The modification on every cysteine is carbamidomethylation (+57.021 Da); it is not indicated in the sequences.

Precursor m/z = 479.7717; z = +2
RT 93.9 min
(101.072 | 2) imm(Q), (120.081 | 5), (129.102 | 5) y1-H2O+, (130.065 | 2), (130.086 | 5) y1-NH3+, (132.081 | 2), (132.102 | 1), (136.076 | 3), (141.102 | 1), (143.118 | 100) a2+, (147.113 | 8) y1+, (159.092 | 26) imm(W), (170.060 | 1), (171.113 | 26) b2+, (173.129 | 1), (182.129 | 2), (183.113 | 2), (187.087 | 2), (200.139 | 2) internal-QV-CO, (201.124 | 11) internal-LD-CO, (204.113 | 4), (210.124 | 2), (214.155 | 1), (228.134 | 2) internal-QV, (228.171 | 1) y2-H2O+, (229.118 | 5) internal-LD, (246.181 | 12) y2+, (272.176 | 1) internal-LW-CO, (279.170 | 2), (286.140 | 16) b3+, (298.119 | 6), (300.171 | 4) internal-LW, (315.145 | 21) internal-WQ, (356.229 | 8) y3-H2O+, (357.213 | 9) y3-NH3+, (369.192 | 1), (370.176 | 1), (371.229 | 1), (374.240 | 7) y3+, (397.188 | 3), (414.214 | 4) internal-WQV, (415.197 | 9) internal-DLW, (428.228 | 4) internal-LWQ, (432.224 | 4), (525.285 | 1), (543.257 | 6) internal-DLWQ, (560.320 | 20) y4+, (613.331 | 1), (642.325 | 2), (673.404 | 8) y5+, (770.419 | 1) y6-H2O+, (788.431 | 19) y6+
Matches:
  GLDLWQVK - 0.99
Mass error: +0.5 ppm | Matched intensity: 87% | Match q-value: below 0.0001 | Source protein: Calreticulin (CALR, P27797) | Protein positions: 315-322 | Organism: Homo sapiens | Observed mass: 957.529 Da

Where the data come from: Species of origin: Homo sapiens. Recorded for this sample: material: brain microvessels; extract: tryptic peptides (FASP). Peptides were generated by digestion with trypsin. For these measurements the instrument was Q Exactive HF and fragmentation was done by HCD.